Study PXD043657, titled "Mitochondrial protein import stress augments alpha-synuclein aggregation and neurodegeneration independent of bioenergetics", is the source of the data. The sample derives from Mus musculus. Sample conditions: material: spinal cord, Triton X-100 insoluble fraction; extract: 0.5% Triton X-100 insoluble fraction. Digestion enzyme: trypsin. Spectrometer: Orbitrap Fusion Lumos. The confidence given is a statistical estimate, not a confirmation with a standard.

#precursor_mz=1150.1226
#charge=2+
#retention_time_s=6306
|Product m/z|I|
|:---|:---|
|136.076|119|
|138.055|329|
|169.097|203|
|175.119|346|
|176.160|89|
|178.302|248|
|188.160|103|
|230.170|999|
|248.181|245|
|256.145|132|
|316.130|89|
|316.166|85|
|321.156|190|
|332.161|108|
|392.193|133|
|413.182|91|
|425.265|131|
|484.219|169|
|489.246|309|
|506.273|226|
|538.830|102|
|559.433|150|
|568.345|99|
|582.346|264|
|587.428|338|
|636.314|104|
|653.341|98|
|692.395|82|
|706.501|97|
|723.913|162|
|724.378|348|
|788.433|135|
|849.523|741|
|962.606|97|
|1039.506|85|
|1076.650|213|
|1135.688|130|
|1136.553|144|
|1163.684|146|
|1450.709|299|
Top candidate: [TMT6plex]-K[TMT6plex]FDLNSPWEAFPAYR [high]
Monoisotopic mass: 2298.2203 Da; Error: +4.5 ppm; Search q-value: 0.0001; Neutral mass: 2298.231 Da
Peak identities: 136.076: imm(Y), 169.097: int(PA), 175.119: y1, 230.170: cleaved tag, 316.130: int(WE), 316.166: int(AFP), 321.156: y2-NH3, 332.161: int(PAY), 392.193: y3-NH3, 413.182: int(PWE), 484.219: int(PWEA), 489.246: y4-NH3, 506.273: y4, 559.433: a1, 587.428: b1, 636.314: y5-NH3, 653.341: y5, 706.501: a2, 723.913: b8 2+, 724.378: y6, 788.433: b9 2+, 849.523: b3, 962.606: b4, 1039.506: y8, 1076.650: b5, 1135.688: a6, 1136.553: y9, 1163.684: b6, 1450.709: y12